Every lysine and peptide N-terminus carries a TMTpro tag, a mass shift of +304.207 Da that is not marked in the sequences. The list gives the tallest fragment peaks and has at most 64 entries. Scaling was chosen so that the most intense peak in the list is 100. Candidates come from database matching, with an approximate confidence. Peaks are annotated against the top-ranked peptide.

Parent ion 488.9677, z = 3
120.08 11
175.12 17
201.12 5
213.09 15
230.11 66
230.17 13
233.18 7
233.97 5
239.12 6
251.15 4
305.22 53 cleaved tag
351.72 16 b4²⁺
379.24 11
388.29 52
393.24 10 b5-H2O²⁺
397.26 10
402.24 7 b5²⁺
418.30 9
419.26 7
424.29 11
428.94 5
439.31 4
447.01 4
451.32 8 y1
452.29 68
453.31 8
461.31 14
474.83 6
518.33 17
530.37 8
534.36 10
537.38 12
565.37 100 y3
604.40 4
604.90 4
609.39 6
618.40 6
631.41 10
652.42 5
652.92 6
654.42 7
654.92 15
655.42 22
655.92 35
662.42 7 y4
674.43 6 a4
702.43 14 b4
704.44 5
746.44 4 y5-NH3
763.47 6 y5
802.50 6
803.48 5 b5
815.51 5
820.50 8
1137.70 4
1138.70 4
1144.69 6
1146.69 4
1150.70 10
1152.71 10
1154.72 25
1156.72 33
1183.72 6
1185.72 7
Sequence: RGPSTPGGK
Match confidence: secure
Modified residues: only the fixed ones; Formula: C51[13C]14H111N15[15N]4O18; Monoisotopic mass: 1463.8706 Da; Mass error: +7.3 ppm; Share of listed intensity explained: 26%; Cleavages seen: 4 of 8; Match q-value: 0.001; Taxon: Mus musculus

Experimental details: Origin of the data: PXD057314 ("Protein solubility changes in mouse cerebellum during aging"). Sample species: Mus musculus. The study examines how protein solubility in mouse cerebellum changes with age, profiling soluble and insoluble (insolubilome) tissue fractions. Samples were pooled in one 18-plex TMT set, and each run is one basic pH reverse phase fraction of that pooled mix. Recorded for this sample: run type: fraction series; material: cerebellum; fraction: 30. Peptides were generated by digestion with trypsin. The instrument in this experiment was Orbitrap Exploris 480; ions were fragmented by HCD.